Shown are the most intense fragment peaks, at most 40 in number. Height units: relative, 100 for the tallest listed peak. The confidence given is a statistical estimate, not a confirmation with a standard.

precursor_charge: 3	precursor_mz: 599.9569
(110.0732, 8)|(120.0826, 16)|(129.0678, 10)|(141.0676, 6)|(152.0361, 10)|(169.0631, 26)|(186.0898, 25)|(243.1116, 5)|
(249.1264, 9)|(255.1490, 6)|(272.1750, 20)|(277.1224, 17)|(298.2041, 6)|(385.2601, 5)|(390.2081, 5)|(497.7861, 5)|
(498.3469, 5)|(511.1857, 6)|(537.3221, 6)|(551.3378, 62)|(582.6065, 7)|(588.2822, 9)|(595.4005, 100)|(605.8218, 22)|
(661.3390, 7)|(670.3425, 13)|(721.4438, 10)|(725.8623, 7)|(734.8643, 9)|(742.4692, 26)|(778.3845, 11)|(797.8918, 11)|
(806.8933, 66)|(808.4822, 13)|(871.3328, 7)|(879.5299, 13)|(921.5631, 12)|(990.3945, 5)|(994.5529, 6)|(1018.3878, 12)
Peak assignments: y5 = 595.40 | y14++ = 806.89 | b2-NH3 = 169.06 | y6 = 742.47 | b2 = 186.09 | y10++ = 605.82 | y2 = 272.18 | imm(F) = 120.08 | y7 = 879.53 | y11++ = 670.34 | y13++ = 778.38 | y14-H2O++ = 797.89 | y12++ = 734.86 | imm(H) = 110.07 | y12-H2O++ = 725.86 | y11-H2O++ = 661.34 | y5++ = 298.20 | y8 = 994.55 | y2-NH3 = 255.15 | y3 = 385.26 | y4 = 498.35 | y8++ = 497.79 | b3 = 243.11
Sequences that fit:
#1 GQGSEESEDHFPLLPR [very high, 99%]
Chemical formula: C77H116N22O28
Precursor error: +8.9 ppm
Explained intensity: 67%
Bond coverage: 12 of 15
Source protein: Testis-specific protein 10-interacting protein (TSGA10IP, Q3SY00)
Organism: Homo sapiens
Observed mass: 1796.849 Da
Residues whose order the peaks leave open: G1-Q2, S7-E8, P15-R16

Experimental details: Source organism: Homo sapiens. Proteins were cut into peptides with trypsin. The spectra were recorded with HCD fragmentation.